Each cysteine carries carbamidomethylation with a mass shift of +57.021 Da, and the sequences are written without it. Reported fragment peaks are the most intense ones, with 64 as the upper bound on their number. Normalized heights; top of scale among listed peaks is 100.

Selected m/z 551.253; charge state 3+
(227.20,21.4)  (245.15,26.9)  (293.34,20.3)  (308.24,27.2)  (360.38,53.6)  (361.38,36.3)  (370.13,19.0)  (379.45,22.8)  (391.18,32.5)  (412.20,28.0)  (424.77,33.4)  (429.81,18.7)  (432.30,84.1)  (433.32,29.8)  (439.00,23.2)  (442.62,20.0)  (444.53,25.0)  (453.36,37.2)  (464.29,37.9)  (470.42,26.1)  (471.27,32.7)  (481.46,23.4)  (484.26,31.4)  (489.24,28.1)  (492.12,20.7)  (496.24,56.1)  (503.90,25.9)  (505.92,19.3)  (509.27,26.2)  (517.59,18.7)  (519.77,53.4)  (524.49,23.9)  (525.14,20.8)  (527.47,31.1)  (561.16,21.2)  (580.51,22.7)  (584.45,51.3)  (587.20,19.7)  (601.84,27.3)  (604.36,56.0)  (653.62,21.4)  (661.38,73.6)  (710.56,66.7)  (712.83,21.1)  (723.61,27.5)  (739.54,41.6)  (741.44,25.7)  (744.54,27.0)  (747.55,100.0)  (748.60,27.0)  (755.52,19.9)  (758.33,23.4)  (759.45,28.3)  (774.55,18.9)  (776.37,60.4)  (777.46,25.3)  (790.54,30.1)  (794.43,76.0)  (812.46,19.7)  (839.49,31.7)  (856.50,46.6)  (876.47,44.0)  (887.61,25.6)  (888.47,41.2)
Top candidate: AARLN[+0.9840]GYEDGGDAWR, 95%
Modifications: deamidation on N5; Explained intensity: 31%; Bond coverage: 8 of 14; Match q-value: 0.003; Measured neutral mass: 1650.737 Da; Residues the ladder does not order: R3-G6, G11-D12, A13-W14
Fragment annotation: 429.81 = b8-18^2, 432.30 = y3, 433.32 = y3 isotope, 439.00 = b8^2, 453.36 = y8^2, 496.24 = b9^2, 525.14 = b10^2, 584.45 = b6, 601.84 = b12-18^2, 604.36 = y5, 661.38 = y6, 739.54 = b14^2, 755.52 = y13^2, 776.37 = y7, 777.46 = y7 isotope, 876.47 = b8

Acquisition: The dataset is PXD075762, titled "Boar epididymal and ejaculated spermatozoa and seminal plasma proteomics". The sample material stems from Sus scrofa domesticus. Peptides were produced with trypsin as the protease. Mass spectrometer LTQ Orbitrap Velos, fragmentation CID. The fragment scans are low resolution (about ±0.5 m/z).